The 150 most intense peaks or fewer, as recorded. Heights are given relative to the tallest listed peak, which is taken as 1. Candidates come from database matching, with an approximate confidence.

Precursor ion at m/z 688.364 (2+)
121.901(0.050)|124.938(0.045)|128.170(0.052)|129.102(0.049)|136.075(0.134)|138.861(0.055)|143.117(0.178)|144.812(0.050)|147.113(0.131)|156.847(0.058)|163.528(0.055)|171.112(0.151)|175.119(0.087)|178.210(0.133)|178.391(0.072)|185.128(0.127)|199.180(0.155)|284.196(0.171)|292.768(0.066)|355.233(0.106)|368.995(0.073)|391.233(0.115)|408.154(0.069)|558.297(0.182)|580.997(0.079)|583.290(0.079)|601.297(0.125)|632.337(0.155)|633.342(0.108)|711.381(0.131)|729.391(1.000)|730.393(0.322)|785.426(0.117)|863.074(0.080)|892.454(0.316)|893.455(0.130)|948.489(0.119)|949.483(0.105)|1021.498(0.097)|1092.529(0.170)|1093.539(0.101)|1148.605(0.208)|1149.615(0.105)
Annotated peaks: y1 = 147.113; y3 = 391.233; y6 = 632.337; y7 = 729.391; y8 = 892.454; y9 = 1021.498; y10 = 1092.529; b2 = 171.112; b3 = 284.196; b4 = 355.233; y1-H2O = 129.102; y7-H2O = 711.381; a2 = 143.117; internal LA = 185.128; internal PPGSPF = 583.290; Imm-Y = 136.075; y6 13C = 633.342; y7 13C = 730.393; y8 13C = 893.455; y10 13C = 1093.539
Putative IDs:
1. GLLAEYPPGSPFK | almost certain, 99%
Calculated monoisotopic mass: 1374.7184 Da
Backbone bonds with an ion: 8 of 12
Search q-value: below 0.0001
Measured neutral mass: 1374.713 Da

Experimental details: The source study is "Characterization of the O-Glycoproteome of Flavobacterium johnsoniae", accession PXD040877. Sample origin: Flavobacterium johnsoniae UW101. Recorded for this sample: strain: UW101; extract: SDS-PAGE gel bands, trypsin digest. Protease: trypsin. What were the spectra measured on? Orbitrap Fusion Lumos.